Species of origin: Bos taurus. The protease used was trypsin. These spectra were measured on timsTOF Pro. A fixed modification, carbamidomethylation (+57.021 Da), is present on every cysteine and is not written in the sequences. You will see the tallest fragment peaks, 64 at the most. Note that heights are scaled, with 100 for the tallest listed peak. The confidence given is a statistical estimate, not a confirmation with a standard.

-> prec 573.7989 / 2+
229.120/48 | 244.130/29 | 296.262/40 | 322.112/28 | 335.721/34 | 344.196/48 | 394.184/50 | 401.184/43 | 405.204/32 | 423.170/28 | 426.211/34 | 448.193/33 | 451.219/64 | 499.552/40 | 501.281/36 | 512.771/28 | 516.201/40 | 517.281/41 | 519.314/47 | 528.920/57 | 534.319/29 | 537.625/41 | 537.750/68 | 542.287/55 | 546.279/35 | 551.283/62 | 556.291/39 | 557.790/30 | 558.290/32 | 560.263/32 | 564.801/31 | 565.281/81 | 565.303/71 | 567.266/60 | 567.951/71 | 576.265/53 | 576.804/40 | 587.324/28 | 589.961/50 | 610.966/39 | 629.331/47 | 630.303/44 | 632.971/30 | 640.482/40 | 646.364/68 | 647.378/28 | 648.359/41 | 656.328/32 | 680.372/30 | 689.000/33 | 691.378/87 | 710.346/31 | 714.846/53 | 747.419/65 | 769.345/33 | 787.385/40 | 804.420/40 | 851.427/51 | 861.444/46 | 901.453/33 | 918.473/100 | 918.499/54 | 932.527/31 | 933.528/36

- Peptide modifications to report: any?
  Negative.

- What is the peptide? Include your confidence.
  {"DLGNTFRPQV": "99%"}

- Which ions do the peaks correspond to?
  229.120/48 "b2" | 244.130/29 "unassigned" | 296.262/40 "unassigned" | 322.112/28 "unassigned" | 335.721/34 "unassigned" | 344.196/48 "unassigned" | 394.184/50 "b7-NH3++" | 401.184/43 "unassigned" | 405.204/32 "unassigned" | 423.170/28 "unassigned" | 426.211/34 "unassigned" | 448.193/33 "unassigned" | 451.219/64 "unassigned" | 499.552/40 "unassigned" | 501.281/36 "unassigned" | 512.771/28 "unassigned" | 516.201/40 "unassigned" | 517.281/41 "unassigned" | 519.314/47 "unassigned" | 528.920/57 "unassigned" | 534.319/29 "unassigned" | 537.625/41 "unassigned" | 537.750/68 "unassigned" | 542.287/55 "unassigned" | 546.279/35 "unassigned" | 551.283/62 "unassigned" | 556.291/39 "unassigned" | 557.790/30 "unassigned" | 558.290/32 "unassigned" | 560.263/32 "unassigned" | 564.801/31 "parent-H2O++" | 565.281/81 "parent-NH3++" | 565.303/71 "unassigned" | 567.266/60 "unassigned" | 567.951/71 "unassigned" | 576.265/53 "unassigned" | 576.804/40 "unassigned" | 587.324/28 "unassigned" | 589.961/50 "unassigned" | 610.966/39 "unassigned" | 629.331/47 "y5-NH3" | 630.303/44 "unassigned" | 632.971/30 "unassigned" | 640.482/40 "unassigned" | 646.364/68 "y5" | 647.378/28 "unassigned" | 648.359/41 "unassigned" | 656.328/32 "unassigned" | 680.372/30 "unassigned" | 689.000/33 "unassigned" | 691.378/87 "unassigned" | 710.346/31 "unassigned" | 714.846/53 "unassigned" | 747.419/65 "y6" | 769.345/33 "unassigned" | 787.385/40 "b7-NH3" | 804.420/40 "unassigned" | 851.427/51 "unassigned" | 861.444/46 "y7" | 901.453/33 "b8" | 918.473/100 "y8" | 918.499/54 "unassigned" | 932.527/31 "unassigned" | 933.528/36 "unassigned"

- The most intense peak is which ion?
  m/z 918.473 represents y8, namely the last 8 residues (GNTFRPQV), charge 1+.

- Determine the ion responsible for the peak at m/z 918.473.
  The annotation at m/z 918.473 is y8, which stands for the last 8 residues (GNTFRPQV), charge 1+.